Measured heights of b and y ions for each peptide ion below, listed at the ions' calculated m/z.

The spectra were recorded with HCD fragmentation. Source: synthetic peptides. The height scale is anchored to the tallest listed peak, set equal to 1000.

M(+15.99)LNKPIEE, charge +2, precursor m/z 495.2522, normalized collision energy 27
148.060 (1000) y1+
261.127 (425) b2+
277.103 (325) y2+
300.662 (38) b5++
357.204 (62) b6++
375.170 (175) b3+
390.187 (25) y3+
421.726 (350) b7++
487.240 (688) y4+
503.265 (175) b4+
600.317 (88) b5+
615.335 (213) y5+
713.401 (825) b6+
729.378 (875) y6+
842.444 (663) b7+

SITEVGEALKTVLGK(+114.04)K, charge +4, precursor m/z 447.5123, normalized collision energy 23
147.113 (20) y1+
201.123 (290) b2+
280.182 (40) y4++
302.171 (30) b3+
380.240 (10) y6++
389.251 (20) y2+
419.922 (30) y11+++
431.214 (20) b4+
444.287 (20) y7++
446.272 (140) y3+
452.945 (50) y12+++
495.959 (20) y13+++
514.785 (20) b10++
529.642 (740) y14+++
536.348 (90) y9++
559.356 (140) y4+
600.869 (50) y10++
629.380 (420) y11++
658.425 (20) y5+
678.914 (1000) y12++
743.435 (90) y13++
759.472 (30) y6+
1028.562 (10) b10+

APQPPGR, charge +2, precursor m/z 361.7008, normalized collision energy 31
169.097 (100) b2+
175.119 (100) y1+
213.627 (60) y4++
232.140 (50) y2+
297.156 (30) b3+
326.182 (80) y6++
329.193 (170) y3+
426.246 (1000) y4+
554.305 (180) y5+
651.357 (30) y6+